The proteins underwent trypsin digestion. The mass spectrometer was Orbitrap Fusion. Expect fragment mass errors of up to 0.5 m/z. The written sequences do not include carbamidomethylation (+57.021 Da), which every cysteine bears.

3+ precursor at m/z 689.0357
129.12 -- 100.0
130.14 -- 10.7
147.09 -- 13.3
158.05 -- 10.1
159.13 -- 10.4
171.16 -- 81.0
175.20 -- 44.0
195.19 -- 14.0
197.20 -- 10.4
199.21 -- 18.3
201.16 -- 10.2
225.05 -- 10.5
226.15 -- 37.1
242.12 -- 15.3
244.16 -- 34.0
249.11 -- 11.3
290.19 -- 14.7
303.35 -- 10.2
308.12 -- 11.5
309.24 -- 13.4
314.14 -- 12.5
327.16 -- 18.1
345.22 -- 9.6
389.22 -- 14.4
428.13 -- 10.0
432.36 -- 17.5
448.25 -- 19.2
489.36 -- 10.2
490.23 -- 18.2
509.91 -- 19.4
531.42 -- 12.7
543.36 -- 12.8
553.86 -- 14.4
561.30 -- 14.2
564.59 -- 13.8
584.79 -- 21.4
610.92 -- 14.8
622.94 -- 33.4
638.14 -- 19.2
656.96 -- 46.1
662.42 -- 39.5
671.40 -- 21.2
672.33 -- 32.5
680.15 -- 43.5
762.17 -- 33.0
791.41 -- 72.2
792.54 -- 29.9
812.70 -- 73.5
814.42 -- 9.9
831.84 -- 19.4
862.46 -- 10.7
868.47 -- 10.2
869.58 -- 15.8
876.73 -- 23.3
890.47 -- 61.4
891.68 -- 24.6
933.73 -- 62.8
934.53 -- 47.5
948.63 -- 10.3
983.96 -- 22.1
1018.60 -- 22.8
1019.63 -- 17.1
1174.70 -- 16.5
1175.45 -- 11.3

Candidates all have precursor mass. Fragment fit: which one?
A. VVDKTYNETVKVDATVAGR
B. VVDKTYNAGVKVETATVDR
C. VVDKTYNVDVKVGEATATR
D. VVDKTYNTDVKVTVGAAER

It's B: VVDKTYNAGVKVETATVDR. Matched b and y ion counts: 14 for A, 24 for B, 13 for C and 11 for D.

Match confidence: high, 99%
Assignments: 171.16 (a2), 175.20 (y1), 195.19 (y3++), 199.21 (b2), 290.19 (y2), 314.14 (b3), 389.22 (y3), 490.23 (y4), 509.91 (y9++), 543.36 (b5), 561.30 (y5), 638.14 (b12++), 662.42 (y6), 680.15 (y13++), 762.17 (y14++), 791.41 (y7), 792.54 (y7 13C), 812.70 (y15++), 876.73 (y16++), 890.47 (y8), 933.73 (y17++), 948.63 (b9), 1018.60 (y9), 1019.63 (y9 13C), 1174.70 (y11)